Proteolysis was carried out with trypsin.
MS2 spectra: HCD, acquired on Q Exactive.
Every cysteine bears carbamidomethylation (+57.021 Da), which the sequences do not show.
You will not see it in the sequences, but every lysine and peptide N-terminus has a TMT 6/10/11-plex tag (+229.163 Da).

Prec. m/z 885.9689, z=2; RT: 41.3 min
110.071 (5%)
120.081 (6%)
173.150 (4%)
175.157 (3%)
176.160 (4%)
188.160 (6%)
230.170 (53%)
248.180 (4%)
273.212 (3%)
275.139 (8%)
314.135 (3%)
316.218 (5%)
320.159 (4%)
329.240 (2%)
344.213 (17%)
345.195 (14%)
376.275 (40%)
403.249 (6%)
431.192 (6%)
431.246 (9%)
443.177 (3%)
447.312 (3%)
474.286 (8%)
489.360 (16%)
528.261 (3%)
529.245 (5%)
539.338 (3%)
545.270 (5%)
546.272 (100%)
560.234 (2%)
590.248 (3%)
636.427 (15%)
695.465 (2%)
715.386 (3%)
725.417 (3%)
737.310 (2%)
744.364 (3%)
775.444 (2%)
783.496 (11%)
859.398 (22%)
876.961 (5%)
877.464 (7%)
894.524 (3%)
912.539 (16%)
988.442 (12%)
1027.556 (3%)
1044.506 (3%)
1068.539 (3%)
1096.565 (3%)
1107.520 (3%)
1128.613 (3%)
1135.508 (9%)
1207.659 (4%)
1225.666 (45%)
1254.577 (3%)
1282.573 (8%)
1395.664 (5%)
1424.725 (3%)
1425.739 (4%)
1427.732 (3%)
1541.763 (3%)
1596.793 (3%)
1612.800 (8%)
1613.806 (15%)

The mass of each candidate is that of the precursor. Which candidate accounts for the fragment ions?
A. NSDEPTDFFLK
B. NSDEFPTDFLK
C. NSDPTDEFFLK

C

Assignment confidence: near certain, 99%
Annotated peaks:
b3: 546.272
tag ion: 230.170
y8: 1225.666
y1: 376.275
b6: 859.398
b1: 344.213
y5: 912.539
y2: 489.360
y3: 636.427
b7: 988.442
y4: 783.496
b8: 1135.508
b2: 431.246
b9: 1282.573
parent-H2O 2+ iso1: 877.464
a2: 403.249
imm F: 120.081
a1: 316.218
b3-NH3: 529.245
b10: 1395.664
parent-H2O 2+: 876.961
y8-H2O: 1207.659
y6: 1027.556
y5-H2O: 894.524
a8: 1107.520
y10: 1427.732
a9: 1254.577
int(PTDE): 443.177
b3-H2O: 528.261
int(PTDEF): 590.248
int(DPT): 314.135
y7: 1128.613
int(PTDEFF): 737.310